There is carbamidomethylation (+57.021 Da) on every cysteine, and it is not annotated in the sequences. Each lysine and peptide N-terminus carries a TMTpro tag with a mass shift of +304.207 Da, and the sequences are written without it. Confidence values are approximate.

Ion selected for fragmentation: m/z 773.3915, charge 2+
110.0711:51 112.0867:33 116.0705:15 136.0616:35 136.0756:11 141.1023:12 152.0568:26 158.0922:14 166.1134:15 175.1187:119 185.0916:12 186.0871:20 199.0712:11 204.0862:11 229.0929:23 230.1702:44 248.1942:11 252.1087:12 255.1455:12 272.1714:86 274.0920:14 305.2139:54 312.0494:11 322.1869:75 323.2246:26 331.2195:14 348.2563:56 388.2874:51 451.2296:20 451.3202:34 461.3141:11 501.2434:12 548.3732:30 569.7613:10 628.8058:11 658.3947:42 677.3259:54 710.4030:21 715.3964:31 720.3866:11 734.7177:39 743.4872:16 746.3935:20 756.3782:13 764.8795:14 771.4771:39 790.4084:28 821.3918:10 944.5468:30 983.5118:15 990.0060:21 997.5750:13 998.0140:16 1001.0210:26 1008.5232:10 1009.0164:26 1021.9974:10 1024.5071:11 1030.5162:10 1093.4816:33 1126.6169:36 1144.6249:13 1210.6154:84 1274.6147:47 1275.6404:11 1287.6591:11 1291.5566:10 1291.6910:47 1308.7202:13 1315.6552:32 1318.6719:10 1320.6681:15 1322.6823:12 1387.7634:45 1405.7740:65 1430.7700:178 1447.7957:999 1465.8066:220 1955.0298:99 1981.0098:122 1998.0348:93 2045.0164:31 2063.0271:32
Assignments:
- 175.1187: y_1
- 322.1869: y_2
- 451.2296: y_3
- 677.3259: y_5
- 790.4084: y_6
- 461.3141: b_1
- 756.3782: b_3
- 158.0922: y_1-NH3
- 658.3947: b_3-H3PO4
- 771.4771: b_4-H3PO4
- 997.5750: b_6-H3PO4
- 1126.6169: b_7-H3PO4
- 764.8795: precursor-NH3²⁺
- 112.0867: Imm-R-NH3
- 305.2139: intact tag
Proposed sequence: RQS[Phospho]IPEEFR
Confidence: 0.90
PTMs: phosphorylation on S3
Elemental formula: C58[13C]7H106N17[15N]2O22P
Calculated mass: 1544.7673 Da
Intensity explained: 15%
Bonds covered: 6 of 8
Protein match: Glutamate receptor-interacting protein 2 (Grip2, Q9WTW1)
Taxon: Rattus norvegicus
Measured neutral mass: 1544.768 Da
Order not shown by the fragments: Q2-S3, P5-E6

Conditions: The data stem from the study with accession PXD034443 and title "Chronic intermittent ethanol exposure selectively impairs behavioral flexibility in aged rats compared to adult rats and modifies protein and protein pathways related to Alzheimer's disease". The sample under study is from Rattus norvegicus. Conditions of this sample: material: hippocampus; time: aged (70 weeks old at start); extract: phosphopeptide enrichment; tmt mix: ethanol gavage and water gavage rats; fraction: 4. Proteolysis was carried out with trypsin. Analysis was carried out on Q Exactive HF.